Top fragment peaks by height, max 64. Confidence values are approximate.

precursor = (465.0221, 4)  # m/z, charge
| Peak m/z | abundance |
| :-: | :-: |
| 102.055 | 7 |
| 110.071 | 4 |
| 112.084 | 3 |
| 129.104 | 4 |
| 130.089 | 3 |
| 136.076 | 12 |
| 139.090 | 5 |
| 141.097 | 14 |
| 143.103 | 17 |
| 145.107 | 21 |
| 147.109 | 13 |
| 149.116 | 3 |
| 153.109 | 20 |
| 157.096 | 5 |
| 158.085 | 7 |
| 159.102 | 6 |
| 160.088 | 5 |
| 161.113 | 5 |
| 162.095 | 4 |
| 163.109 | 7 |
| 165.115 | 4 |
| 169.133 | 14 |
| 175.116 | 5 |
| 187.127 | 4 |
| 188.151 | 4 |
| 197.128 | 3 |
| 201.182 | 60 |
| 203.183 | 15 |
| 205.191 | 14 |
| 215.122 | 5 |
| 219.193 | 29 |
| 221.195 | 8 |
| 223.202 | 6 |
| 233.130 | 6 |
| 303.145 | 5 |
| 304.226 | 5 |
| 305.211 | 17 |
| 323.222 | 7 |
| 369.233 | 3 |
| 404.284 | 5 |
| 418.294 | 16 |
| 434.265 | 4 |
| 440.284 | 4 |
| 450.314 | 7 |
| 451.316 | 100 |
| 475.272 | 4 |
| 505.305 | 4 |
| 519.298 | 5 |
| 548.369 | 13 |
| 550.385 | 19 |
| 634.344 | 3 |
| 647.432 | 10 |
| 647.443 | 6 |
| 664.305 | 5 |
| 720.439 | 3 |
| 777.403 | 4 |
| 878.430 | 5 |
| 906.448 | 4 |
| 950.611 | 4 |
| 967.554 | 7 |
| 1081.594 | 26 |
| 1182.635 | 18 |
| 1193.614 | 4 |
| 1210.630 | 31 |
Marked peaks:
* 451.32 = y1
* 550.39 = y2
* 647.44 = y3
* 418.29 = b1
* 369.23 = b3++
* 967.55 = b5
* 1081.59 = b6
* 1210.63 = b7
* 720.44 = b3-NH3
* 475.27 = b5-H2O++
* 1193.61 = b7-NH3
* 1182.64 = a7
* 102.06 = imm E
* 136.08 = imm Y
* 305.21 = intact tag
Peptide call: (itraq8)-LYRETNEPVK(itraq8) 0.99
Modified residues: an iTRAQ 8-plex tag on the N-terminus and an iTRAQ 8-plex tag on K10
Molecular formula: C69[13C]14H137N21[15N]2O24
Calculated monoisotopic mass: 1856.0617 Da
Precursor mass error: -1.3 ppm
Explained intensity: 40%
Backbone bonds with an ion: 7 of 9
Protein match: X-ray repair cross-complementing protein 6 (XRCC6, P12956)
Residues: 288-297
Organism: Homo sapiens
Precursor neutral mass: 1856.059 Da

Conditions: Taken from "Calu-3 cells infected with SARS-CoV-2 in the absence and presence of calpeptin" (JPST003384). Taxonomy: Homo sapiens. The sample: strain: Calu-3; material: cells. Peptides were generated by digestion with trypsin. Measured on TripleTOF 5600.